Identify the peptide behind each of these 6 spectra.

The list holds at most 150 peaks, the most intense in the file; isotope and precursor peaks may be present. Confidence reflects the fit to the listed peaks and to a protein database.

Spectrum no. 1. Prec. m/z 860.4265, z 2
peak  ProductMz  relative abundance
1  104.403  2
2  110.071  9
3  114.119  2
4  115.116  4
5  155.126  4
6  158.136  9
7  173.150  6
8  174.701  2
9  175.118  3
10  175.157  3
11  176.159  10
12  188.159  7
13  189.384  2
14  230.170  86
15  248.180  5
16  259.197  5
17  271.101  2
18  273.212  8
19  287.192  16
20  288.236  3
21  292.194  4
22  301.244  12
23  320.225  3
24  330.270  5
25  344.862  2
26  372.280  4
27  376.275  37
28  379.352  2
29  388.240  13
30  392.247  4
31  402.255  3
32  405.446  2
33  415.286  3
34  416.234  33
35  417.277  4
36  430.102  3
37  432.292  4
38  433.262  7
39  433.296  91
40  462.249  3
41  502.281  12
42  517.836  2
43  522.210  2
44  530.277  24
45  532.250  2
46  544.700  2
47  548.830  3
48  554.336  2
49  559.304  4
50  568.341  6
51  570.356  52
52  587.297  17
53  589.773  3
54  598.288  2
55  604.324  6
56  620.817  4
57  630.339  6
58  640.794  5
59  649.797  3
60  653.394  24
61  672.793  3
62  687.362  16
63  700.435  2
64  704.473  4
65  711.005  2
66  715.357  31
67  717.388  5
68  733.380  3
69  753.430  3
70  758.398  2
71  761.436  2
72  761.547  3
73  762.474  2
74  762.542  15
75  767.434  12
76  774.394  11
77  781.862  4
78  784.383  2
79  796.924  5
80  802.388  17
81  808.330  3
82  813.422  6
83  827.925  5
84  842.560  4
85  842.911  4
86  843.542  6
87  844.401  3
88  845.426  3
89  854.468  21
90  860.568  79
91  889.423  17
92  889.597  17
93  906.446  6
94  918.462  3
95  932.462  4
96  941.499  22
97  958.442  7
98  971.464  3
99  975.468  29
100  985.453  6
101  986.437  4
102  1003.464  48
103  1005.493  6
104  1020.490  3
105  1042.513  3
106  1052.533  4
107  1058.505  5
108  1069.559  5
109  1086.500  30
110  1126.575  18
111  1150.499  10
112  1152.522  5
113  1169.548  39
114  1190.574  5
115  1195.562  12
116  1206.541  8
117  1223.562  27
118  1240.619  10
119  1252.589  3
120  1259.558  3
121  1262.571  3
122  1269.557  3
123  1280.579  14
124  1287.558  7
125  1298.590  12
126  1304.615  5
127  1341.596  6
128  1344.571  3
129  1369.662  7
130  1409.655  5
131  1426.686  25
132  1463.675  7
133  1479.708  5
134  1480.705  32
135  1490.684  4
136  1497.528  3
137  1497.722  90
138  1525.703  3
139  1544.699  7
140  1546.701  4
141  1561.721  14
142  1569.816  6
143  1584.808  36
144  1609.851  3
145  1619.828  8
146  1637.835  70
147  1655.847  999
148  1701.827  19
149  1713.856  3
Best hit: (tmt)-GENGQSSNM(ox)HGK(tmt)
Reliability: 99%
Chemical formula: C63[13C]8H116N20[15N]2O25S | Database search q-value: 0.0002
Matched peaks: y1+ 376.275, y2+ 433.296, y3+ 570.356, y4+ 717.388, y6+ 918.462, y7+ 1005.493, y9+ 1190.574, y10+ 1304.615, b1+ 287.192, b2+ 416.234, b3+ 530.277, b4+ 587.297, b5+ 715.357, b6+ 802.388, b7+ 889.423, b8+ 1003.464, b9+ 1150.499, b10+ 1287.558, b11+ 1344.571, b11++ 672.793, y2-H2O+ 415.286, y4-CH4SO+ 653.394, y5-CH4SO+ 767.434, y6-CH4SO+ 854.468, y7-CH4SO+ 941.499, y8-CH4SO+ 1069.559, y9-CH4SO+ 1126.575, y10-CH4SO+ 1240.619, y11-CH4SO+ 1369.662, b6-H2O+ 784.383, b8-H2O+ 985.453, b8-NH3+ 986.437, b9-CH4SO+ 1086.500, b10-CH4SO+ 1223.562, b10-H2O+ 1269.557, b11-CH4SO+ 1280.579, a1+ 259.197, a2+ 388.240, a3+ 502.281, a4+ 559.304, a5+ 687.362, a6+ 774.394, a8+ 975.468, a10+ 1259.558, imm(H) 110.071, cleaved tag 230.170

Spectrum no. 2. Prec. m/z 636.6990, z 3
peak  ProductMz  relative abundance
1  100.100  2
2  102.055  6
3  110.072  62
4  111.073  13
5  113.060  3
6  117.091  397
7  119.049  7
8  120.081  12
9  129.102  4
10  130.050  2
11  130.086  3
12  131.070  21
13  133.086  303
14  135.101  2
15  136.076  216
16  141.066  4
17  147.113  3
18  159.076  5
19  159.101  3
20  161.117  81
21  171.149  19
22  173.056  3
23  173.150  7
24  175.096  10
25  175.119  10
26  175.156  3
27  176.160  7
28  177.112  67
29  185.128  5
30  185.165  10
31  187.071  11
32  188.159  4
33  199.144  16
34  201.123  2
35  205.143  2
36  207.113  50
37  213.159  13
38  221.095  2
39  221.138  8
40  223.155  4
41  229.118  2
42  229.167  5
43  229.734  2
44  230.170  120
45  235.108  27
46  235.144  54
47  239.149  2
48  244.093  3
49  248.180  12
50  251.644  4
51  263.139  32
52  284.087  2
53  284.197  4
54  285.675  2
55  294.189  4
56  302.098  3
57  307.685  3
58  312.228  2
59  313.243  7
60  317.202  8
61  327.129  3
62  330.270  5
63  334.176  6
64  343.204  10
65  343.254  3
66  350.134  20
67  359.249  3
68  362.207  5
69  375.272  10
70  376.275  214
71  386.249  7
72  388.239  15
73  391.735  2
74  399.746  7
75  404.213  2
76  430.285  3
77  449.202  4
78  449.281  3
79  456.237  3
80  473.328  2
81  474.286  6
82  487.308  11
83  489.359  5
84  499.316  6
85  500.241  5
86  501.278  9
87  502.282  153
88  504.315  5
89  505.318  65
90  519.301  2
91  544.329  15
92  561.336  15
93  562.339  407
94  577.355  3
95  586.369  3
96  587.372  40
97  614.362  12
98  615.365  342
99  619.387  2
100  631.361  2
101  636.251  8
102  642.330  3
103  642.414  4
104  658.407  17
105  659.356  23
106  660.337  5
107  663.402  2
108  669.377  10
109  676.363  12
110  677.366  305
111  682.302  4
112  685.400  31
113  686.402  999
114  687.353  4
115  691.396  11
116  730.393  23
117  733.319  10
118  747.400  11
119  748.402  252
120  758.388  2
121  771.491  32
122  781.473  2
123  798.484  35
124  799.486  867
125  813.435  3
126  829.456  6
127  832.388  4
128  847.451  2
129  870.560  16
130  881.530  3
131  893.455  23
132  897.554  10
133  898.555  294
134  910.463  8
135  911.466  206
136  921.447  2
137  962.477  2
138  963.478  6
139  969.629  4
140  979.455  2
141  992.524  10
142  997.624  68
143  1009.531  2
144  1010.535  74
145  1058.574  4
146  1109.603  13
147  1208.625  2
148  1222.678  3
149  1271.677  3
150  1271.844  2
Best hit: (tmt)-SANIALVVYADGEK(tmt)
Reliability: 99%
Chemical formula: C80[13C]8H144N18[15N]2O26 | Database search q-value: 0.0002
Matched peaks: y1+ 376.275, y2+ 505.318, y3+ 562.339, y4+ 677.366, y5+ 748.402, y6+ 911.466, y6++ 456.237, y7+ 1010.535, y8+ 1109.603, y9+ 1222.678, b1+ 317.202, b2+ 388.239, b3+ 502.282, b4+ 615.365, b5+ 686.402, b6+ 799.486, b7+ 898.555, b8+ 997.624, y1-NH3+ 359.249, y2-H2O+ 487.308, y3-H2O+ 544.329, y4-H2O+ 659.356, y4-NH3+ 660.337, y5-H2O+ 730.393, y6-H2O+ 893.455, y7-H2O+ 992.524, b5-NH3+ 669.377, b6-H2O+ 781.473, b7-NH3+ 881.530, a3+ 474.286, a4+ 587.372, a5+ 658.407, a6+ 771.491, a7+ 870.560, a8+ 969.629, int AD-CO 159.076, int VV-CO 171.149, int DG 173.056, int IA 185.128, int LV-CO 185.165, int AD 187.071, int VV 199.144, int YA-CO 207.113, int LV 213.159, int YA 235.108, int VY-CO 235.144, int ADG 244.093, int VY 263.139, int DGE-H2O 284.087, int ALV 284.197, int DGE 302.098, int LVV 312.228, int VYA 334.176, int YAD 350.134, int VVY 362.207, int VYAD 449.202, imm(E) 102.055, imm(Y) 136.076, cleaved tag 230.170

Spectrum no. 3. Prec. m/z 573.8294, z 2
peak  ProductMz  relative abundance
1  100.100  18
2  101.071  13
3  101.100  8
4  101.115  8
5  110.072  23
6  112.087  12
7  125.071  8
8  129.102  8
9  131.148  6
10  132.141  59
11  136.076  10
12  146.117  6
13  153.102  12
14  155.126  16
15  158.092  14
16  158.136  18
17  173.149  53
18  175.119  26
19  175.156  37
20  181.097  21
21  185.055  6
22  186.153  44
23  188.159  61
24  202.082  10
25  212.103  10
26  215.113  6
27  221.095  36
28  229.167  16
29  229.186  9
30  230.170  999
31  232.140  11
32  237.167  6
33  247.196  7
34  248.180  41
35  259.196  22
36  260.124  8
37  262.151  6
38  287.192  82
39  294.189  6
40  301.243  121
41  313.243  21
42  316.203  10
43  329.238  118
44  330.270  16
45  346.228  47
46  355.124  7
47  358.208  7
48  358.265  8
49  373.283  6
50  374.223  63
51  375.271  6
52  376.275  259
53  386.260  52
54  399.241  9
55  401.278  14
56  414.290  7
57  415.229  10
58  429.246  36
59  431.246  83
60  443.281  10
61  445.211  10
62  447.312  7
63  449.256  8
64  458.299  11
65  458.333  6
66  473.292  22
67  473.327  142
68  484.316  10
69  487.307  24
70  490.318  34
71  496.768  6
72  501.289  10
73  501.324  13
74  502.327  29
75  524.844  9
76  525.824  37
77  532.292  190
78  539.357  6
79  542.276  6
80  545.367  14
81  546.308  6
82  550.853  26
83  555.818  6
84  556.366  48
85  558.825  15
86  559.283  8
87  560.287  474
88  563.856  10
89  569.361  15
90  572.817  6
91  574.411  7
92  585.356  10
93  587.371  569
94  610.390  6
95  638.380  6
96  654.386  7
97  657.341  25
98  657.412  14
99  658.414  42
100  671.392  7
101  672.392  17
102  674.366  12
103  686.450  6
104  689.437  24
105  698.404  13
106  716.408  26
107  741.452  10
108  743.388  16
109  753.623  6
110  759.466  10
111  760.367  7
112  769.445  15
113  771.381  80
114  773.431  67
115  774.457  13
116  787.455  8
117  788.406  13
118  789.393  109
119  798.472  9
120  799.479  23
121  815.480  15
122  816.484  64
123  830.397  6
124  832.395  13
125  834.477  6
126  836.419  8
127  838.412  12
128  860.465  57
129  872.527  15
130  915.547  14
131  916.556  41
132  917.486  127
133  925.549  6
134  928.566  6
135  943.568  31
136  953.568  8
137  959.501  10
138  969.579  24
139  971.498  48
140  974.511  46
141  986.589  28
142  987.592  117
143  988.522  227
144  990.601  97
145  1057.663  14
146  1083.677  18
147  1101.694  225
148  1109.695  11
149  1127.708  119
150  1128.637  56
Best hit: (tmt)-GSGEPNK(tmt)
Reliability: 99%
Chemical formula: C43[13C]8H85N11[15N]2O16 | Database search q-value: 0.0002
Matched peaks: y1+ 376.275, y2+ 490.318, y3+ 587.371, y4+ 716.408, y5+ 773.431, y6+ 860.465, b1+ 287.192, b2+ 374.223, b3+ 431.246, b4+ 560.287, b5+ 657.341, b6+ 771.381, y1-H2O+ 358.265, y2-NH3+ 473.292, y3-H2O+ 569.361, y4-H2O+ 698.404, b4-H2O+ 542.276, a1+ 259.196, a2+ 346.228, a4+ 532.292, a6+ 743.388, cleaved tag 230.170, reporter 131.148

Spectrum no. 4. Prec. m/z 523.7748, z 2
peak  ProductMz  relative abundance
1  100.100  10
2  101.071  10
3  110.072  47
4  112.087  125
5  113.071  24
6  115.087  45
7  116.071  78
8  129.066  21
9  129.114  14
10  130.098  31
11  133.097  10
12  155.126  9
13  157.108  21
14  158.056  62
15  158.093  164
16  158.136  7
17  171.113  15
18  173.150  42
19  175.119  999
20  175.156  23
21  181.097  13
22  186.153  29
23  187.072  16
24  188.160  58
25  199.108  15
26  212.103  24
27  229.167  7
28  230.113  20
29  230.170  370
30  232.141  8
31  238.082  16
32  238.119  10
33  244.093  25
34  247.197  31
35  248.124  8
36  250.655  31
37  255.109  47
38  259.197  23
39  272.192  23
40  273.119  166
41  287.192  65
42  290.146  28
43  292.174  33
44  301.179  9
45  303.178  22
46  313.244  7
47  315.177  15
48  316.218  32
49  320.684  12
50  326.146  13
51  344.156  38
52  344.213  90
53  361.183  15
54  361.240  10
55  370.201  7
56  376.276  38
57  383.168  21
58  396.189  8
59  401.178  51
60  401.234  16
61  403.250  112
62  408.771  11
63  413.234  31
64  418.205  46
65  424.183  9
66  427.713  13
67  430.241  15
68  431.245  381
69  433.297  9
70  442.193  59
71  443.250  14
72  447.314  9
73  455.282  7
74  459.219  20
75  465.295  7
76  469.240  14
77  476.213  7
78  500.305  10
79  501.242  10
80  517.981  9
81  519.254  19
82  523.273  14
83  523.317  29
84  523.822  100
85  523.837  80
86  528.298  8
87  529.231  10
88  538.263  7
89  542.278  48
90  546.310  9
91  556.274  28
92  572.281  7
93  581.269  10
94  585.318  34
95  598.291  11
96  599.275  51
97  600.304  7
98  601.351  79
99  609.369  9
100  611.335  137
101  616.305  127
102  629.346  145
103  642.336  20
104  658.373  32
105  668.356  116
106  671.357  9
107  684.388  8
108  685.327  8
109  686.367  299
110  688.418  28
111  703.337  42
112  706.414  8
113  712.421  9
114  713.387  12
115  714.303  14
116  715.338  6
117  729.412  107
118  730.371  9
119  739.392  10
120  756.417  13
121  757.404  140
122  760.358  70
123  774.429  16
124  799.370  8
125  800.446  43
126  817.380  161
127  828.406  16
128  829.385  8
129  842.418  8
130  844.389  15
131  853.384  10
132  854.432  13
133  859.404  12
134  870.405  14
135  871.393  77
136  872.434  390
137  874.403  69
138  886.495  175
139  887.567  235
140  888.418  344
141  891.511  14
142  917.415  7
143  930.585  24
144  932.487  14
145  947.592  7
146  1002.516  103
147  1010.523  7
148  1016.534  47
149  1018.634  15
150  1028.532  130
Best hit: (tmt)-GGSPTGADR
Reliability: 99%
Chemical formula: C39[13C]4H72N13[15N]O16 | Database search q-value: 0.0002
Matched peaks: y1+ 175.119, y2+ 290.146, y3+ 361.183, y4+ 418.205, y5+ 519.254, y6+ 616.305, y7+ 703.337, y8+ 760.358, b1+ 287.192, b2+ 344.213, b3+ 431.245, b4+ 528.298, b5+ 629.346, b6+ 686.367, b7+ 757.404, b8+ 872.434, y1-H2O+ 157.108, y1-NH3+ 158.093, y2-NH3+ 273.119, y3-NH3+ 344.156, y4-NH3+ 401.178, y5-H2O+ 501.242, y6-H2O+ 598.291, y6-NH3+ 599.275, y7-H2O+ 685.327, b3-H2O+ 413.234, b5-H2O+ 611.335, b6-H2O+ 668.356, b7-H2O+ 739.392, a1+ 259.197, a2+ 316.218, a3+ 403.250, a4+ 500.305, a5+ 601.351, a6+ 658.373, a7+ 729.412, int GA-CO 101.071, int GA 129.066, int PT-CO 171.113, int PT-H2O 181.097, int AD 187.072, int PT 199.108, int TGA-H2O 212.103, int TGA 230.113, int GAD 244.093, int PTGAD 442.193, imm(R-NH3) 112.087, imm(R) 129.114, cleaved tag 230.170

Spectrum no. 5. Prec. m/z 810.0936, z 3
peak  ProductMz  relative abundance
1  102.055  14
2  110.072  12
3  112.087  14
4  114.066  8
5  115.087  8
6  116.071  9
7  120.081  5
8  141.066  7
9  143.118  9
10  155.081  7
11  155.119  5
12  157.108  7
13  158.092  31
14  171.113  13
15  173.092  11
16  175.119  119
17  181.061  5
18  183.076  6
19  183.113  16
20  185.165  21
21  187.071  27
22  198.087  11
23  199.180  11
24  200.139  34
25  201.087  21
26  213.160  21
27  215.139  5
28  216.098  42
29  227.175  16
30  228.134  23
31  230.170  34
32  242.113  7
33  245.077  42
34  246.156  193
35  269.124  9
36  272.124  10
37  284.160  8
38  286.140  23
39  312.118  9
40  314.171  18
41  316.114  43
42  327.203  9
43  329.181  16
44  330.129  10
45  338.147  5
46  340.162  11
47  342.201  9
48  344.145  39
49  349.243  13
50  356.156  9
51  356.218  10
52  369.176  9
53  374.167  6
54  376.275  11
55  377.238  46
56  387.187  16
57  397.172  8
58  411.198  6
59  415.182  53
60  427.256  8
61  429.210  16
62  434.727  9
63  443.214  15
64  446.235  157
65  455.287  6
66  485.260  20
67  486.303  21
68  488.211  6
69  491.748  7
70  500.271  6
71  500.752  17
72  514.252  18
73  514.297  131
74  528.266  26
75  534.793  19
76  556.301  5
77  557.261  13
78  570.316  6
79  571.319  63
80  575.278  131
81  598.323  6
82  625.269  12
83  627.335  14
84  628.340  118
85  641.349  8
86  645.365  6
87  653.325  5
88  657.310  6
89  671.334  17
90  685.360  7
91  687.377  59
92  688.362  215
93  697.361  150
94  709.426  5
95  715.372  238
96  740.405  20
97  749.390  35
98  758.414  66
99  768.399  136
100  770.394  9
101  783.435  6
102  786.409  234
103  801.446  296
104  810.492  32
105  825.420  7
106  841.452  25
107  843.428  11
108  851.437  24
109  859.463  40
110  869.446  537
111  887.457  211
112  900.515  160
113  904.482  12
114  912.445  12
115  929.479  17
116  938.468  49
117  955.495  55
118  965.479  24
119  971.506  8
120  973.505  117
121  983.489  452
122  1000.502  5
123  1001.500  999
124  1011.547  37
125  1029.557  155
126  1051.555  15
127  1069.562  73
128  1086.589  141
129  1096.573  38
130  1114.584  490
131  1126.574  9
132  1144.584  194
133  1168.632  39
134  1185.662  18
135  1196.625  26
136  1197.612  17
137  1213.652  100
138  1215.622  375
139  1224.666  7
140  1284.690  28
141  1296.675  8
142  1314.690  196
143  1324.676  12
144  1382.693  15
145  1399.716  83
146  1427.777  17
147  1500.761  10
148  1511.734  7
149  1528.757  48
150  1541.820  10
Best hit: (tmt)-FHGGSATNIVADEVILEAEAR
Reliability: 99%
Chemical formula: C103[13C]4H171N28[15N]O35 | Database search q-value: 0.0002
Matched peaks: y1+ 175.119, y2+ 246.156, y4+ 446.235, y5+ 575.278, y6+ 688.362, y7+ 801.446, y8+ 900.515, y9+ 1029.557, y10+ 1144.584, y11+ 1215.622, y12+ 1314.690, y13+ 1427.777, y14+ 1541.820, y18++ 929.479, b1+ 377.238, b2+ 514.297, b3+ 571.319, b4+ 628.340, b5+ 715.372, b6+ 786.409, b7+ 887.457, b8+ 1001.500, b9+ 1114.584, b10+ 1213.652, b11+ 1284.690, b12+ 1399.716, b13+ 1528.757, y1-H2O+ 157.108, y1-NH3+ 158.092, y4-NH3+ 429.210, y6-NH3+ 671.334, y7-H2O+ 783.435, y9-H2O+ 1011.547, y10-H2O+ 1126.574, y11-H2O+ 1197.612, y12-H2O+ 1296.675, b5-H2O+ 697.361, b6-H2O+ 768.399, b7-H2O+ 869.446, b8-H2O+ 983.489, b9-H2O+ 1096.573, b10-NH3+ 1196.625, b10-H2O++ 598.323, b12-NH3+ 1382.693, b13-NH3+ 1511.734, a1+ 349.243, a2+ 486.303, a5+ 687.377, a6+ 758.414, a7+ 859.463, a8+ 973.505, a9+ 1086.589, a10+ 1185.662, a13+ 1500.761, int VA-CO 143.118, int AT-H2O 155.081, int VA 171.113, int AT 173.092, int EA-H2O 183.076, int IV-CO 185.165, int AD 187.071, int TN-H2O 198.087, int IL-CO 199.180, int NI-CO 200.139, int EA 201.087, int IV 213.160, int TN 216.098, int IL 227.175, int NI 228.134, int DE 245.077, int AEA 272.124, int VAD 286.140, int EAE-H2O 312.118, int LEA 314.171, int ADE 316.114, int NIV 327.203, int TNI 329.181, int EAE 330.129, int EVI 342.201, int DEV 344.145, int ILE 356.218, int SATN 374.167, int VADE 415.182, int ILEA 427.256, int LEAE 443.214, int EVIL 455.287, imm(E) 102.055, imm(H) 110.072, imm(R-NH3) 112.087, imm(F) 120.081, cleaved tag 230.170

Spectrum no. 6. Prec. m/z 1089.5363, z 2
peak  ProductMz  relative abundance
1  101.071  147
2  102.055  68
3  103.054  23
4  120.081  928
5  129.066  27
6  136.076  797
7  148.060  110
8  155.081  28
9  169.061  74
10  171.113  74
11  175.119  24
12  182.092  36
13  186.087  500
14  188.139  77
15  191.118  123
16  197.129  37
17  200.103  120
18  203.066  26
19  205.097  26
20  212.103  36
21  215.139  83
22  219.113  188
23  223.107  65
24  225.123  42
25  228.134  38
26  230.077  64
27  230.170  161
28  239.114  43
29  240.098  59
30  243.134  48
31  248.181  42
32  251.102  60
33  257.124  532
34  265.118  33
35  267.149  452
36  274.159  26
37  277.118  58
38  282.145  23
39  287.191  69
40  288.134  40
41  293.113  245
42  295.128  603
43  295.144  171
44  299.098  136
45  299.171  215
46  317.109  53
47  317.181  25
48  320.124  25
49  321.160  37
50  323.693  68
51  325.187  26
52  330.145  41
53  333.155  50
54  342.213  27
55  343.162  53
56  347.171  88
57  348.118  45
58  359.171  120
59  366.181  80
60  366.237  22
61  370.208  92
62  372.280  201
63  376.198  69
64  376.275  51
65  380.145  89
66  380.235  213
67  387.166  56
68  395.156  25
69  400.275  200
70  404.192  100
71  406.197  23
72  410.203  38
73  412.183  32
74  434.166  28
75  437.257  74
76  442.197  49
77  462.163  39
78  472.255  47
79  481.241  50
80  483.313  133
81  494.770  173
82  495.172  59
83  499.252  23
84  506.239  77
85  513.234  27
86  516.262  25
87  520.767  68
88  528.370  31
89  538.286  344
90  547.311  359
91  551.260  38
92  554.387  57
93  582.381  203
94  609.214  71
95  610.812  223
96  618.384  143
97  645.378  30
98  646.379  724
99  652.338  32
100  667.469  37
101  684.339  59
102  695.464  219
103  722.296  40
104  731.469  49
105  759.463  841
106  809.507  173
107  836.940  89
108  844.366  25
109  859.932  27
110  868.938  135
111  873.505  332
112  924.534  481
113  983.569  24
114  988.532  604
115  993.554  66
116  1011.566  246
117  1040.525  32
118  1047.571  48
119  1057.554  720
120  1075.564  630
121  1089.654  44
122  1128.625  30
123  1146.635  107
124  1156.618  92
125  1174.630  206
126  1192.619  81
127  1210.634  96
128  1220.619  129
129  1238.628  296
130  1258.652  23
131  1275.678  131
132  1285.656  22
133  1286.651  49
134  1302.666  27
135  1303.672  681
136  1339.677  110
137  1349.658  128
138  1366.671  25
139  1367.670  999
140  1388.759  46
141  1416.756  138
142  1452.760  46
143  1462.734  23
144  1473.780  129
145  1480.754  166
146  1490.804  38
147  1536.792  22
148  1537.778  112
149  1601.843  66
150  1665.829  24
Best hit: (tmt)-GIM(ox)VLNDSYEIGQAFFE
Reliability: 99%
Chemical formula: C96[13C]4H149N20[15N]O31S | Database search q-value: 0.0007
Matched peaks: y1+ 148.060, y2+ 295.128, y3+ 442.197, y4+ 513.234, b1+ 287.191, b2+ 400.275, b3+ 547.311, b4+ 646.379, b5+ 759.463, b6+ 873.505, b7+ 988.532, b8+ 1075.564, b9+ 1238.628, b10+ 1367.670, b11+ 1480.754, b12+ 1537.778, b13+ 1665.829, y2-H2O+ 277.118, b3-CH4SO+ 483.313, b4-CH4SO+ 582.381, b5-CH4SO+ 695.464, b6-CH4SO+ 809.507, b7-CH4SO+ 924.534, b8-CH4SO+ 1011.566, b8-H2O+ 1057.554, b9-CH4SO+ 1174.630, b9-H2O+ 1220.619, b10-CH4SO+ 1303.672, b10-H2O+ 1349.658, b11-CH4SO+ 1416.756, b11-H2O+ 1462.734, b12-CH4SO+ 1473.780, b13-CH4SO+ 1601.843, a2+ 372.280, a4+ 618.384, a5+ 731.469, a8+ 1047.571, a9+ 1210.634, a10+ 1339.677, a11+ 1452.760, int IG 171.113, int GQ 186.087, int AF-CO 191.118, int QA 200.103, int DS 203.066, int EI-CO 215.139, int AF 219.113, int SY-CO 223.107, int EI-H2O 225.123, int LN 228.134, int ND 230.077, int EI 243.134, int SY 251.102, int GQA 257.124, int YE-CO 265.118, int FF-CO 267.149, int YE 293.113, int FF 295.144, int NDS-H2O 299.098, int IGQ 299.171, int NDS 317.109, int LND 343.162, int QAF 347.171, int AFF 366.181, int IGQA 370.208, int SYE 380.145, int GQAF 404.192, int YEI 406.197, int DSYE 495.172, imm(Q) 101.071, imm(E) 102.055, imm(F) 120.081, imm(Y) 136.076, cleaved tag 230.170

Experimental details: Sample origin: Staphylococcus aureus. Enzyme: trypsin. Mass spectrometer: Q Exactive.